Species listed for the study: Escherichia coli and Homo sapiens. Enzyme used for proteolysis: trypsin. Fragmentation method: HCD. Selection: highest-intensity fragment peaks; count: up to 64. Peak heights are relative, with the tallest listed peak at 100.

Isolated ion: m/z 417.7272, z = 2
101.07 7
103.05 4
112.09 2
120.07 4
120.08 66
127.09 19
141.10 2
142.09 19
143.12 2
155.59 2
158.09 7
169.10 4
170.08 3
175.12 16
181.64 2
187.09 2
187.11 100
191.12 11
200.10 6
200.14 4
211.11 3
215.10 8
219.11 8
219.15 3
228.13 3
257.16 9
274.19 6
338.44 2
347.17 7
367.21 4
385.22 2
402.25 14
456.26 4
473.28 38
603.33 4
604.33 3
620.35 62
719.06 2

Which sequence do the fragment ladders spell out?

A neutral mass of 833.440 Da follows from the precursor at m/z 417.7272 with charge 2+.

y ladder from the C-terminus, baseline water + proton = 19.018:
y1 175.12: +156.10 = R
y2 274.19: +99.07 = V
y3 402.25: +128.06 = Q
y4 473.28: +71.03 = A
y5 620.35: +147.07 = F
MH+ exceeds the last y ion by 214.10, corresponding to possibly D + V

Reading, N- to C-terminus: <gap 214.10>FAQVR (unresolved stretches are given as masses).

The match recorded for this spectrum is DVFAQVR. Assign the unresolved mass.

DV weighs 214.095, for the gap of 214.10.
The peptide's calculated mass is 833.440 Da.

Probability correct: 99%
Ions assigned:
101.07  Imm-Q
112.09  Imm-R-NH3
120.08  Imm-F
158.09  y1-NH3
175.12  y1
187.11  a2
191.12  internal FA-CO
200.10  internal AQ
200.14  internal QV-CO
215.10  b2
219.11  internal FA
228.13  internal QV
257.16  y2-NH3
274.19  y2
347.17  internal FAQ
385.22  y3-NH3
402.25  y3
456.26  y4-NH3
473.28  y4
603.33  y5-NH3
620.35  y5